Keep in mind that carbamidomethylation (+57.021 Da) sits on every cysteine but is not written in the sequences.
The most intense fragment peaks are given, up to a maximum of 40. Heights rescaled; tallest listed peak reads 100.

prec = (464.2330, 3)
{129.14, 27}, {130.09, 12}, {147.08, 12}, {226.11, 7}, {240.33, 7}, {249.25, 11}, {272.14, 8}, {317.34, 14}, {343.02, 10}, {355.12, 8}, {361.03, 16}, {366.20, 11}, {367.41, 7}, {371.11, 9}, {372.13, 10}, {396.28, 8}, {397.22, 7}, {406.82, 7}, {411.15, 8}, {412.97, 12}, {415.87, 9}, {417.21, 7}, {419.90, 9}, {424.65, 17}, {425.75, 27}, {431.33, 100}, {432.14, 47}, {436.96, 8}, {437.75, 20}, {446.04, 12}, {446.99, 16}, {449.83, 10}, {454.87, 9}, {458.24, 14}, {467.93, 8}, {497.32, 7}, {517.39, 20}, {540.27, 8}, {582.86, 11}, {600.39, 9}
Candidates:
  QFRQAYGS[Phospho]ILK | very weak
  QFRQAY[Phospho]GSILK | very weak
The site of the modification is ambiguous.
Ion assignments (top candidate):
{129.14, 27} [y(1)-H2O], {130.09, 12} [?], {147.08, 12} [y(1)], {226.11, 7} [?], {240.33, 7} [?], {249.25, 11} [?], {272.14, 8} [?], {317.34, 14} [?], {343.02, 10} [?], {355.12, 8} [?], {361.03, 16} [?], {366.20, 11} [?], {367.41, 7} [?], {371.11, 9} [?], {372.13, 10} [?], {396.28, 8} [?], {397.22, 7} [?], {406.82, 7} [?], {411.15, 8} [?], {412.97, 12} [?], {415.87, 9} [?], {417.21, 7} [b(7)-H2O²⁺], {419.90, 9} [?], {424.65, 17} [?], {425.75, 27} [?], {431.33, 100} [?], {432.14, 47} [?], {436.96, 8} [?], {437.75, 20} [?], {446.04, 12} [?], {446.99, 16} [?], {449.83, 10} [?], {454.87, 9} [?], {458.24, 14} [p-H2O³⁺], {467.93, 8} [?], {497.32, 7} [?], {517.39, 20} [b(9)-H3PO4²⁺], {540.27, 8} [y(4)], {582.86, 11} [y(10)-H3PO4²⁺], {600.39, 9} [?]

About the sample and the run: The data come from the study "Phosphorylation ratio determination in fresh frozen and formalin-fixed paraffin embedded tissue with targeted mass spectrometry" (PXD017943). The sample derives from Homo sapiens. Experimental condition: material: fresh frozen brain tissue; clinical group: normal brain. MS instrument: Orbitrap Fusion Lumos. Low-resolution MS/MS; allow 0.5 m/z on fragment masses.